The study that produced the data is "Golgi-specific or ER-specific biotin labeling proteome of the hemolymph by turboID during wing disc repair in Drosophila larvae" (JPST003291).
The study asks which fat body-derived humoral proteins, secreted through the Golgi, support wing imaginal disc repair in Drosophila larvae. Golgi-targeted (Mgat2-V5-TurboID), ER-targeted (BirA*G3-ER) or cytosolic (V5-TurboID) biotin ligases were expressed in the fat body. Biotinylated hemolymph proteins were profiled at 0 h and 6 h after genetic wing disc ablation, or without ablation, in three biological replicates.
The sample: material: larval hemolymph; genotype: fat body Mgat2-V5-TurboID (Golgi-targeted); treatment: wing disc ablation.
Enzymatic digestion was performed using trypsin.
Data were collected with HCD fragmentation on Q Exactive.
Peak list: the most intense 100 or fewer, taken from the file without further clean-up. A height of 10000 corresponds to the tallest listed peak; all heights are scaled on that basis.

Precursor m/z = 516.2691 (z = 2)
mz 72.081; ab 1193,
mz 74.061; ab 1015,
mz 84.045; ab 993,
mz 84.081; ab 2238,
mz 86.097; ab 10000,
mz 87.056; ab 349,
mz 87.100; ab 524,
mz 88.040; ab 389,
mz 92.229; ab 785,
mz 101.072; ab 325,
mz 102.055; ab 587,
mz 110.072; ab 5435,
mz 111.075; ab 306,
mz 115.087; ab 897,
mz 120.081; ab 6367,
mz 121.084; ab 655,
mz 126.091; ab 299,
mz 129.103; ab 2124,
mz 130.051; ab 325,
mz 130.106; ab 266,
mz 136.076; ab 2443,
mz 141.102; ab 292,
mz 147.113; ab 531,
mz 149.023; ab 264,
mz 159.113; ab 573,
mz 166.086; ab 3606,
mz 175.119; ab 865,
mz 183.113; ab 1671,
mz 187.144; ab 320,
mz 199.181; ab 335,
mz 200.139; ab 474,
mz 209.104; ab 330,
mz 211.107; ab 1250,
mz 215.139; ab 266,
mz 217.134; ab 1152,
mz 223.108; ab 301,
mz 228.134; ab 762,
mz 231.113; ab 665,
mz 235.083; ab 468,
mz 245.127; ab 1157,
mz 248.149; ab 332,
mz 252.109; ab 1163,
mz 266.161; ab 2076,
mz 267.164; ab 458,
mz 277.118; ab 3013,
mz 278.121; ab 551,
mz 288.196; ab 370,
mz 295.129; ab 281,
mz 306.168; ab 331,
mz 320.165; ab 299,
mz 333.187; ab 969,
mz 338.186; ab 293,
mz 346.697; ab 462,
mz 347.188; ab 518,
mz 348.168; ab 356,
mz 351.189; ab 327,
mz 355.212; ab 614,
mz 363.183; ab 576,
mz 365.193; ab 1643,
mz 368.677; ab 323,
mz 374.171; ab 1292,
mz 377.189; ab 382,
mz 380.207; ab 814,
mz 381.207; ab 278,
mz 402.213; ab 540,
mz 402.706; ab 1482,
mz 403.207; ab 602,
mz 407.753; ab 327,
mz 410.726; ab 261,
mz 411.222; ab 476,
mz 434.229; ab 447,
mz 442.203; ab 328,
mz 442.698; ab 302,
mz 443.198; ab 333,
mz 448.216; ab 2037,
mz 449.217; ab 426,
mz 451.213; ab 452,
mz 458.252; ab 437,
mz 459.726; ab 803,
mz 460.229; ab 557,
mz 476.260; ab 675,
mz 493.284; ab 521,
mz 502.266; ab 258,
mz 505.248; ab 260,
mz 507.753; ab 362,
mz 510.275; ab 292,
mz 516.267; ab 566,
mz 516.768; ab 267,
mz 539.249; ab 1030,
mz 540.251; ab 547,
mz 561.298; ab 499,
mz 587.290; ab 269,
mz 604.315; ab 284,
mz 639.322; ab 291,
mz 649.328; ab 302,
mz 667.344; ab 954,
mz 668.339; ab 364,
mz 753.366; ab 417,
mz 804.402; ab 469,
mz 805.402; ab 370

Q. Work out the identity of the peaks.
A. 166.086: y1, 295.129: y2, 539.249: y4, 667.344: y5, 804.402: y6, 402.706: y6++, 459.726: y7++, 228.134: b2, 365.193: b3, 493.284: b4, 277.118: y2-H2O, 649.328: y5-H2O, 451.213: y7-NH3++, 211.107: b2-NH3, 348.168: b3-NH3, 476.260: b4-NH3, 200.139: a2, 507.753: parent-NH3++, 516.267: parent++, 217.134: int PF-CO, 245.127: int PF, 252.109: int NH, 266.161: int HK, 374.171: int PFE, 502.266: int KPFE, 84.045: imm(E-H2O), 84.081: imm(K-NH3), 86.097: imm(L/I), 87.056: imm(N), 102.055: imm(E), 110.072: imm(H), 120.081: imm(F), 87.100: imm(L/I) isotope, 111.075: imm(H) isotope, 121.084: imm(F) isotope, 267.164: int HK isotope, 278.121: y2-H2O isotope, 403.207: y6++ isotope, 460.229: y7++ isotope, 516.768: parent++ isotope, 540.251: y4 isotope, 805.402: y6 isotope

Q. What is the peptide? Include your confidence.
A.
1. LNHKPFEF	near certain

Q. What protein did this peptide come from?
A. Larval serum protein 2 (Lsp2, Q24388), residues 502 to 509.

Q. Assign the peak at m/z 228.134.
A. m/z 228.134: b2, the first 2 residues (LN), charge 1+.

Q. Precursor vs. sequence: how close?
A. The expected m/z is 516.2691, making the error 0.0 ppm.

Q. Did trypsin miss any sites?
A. None.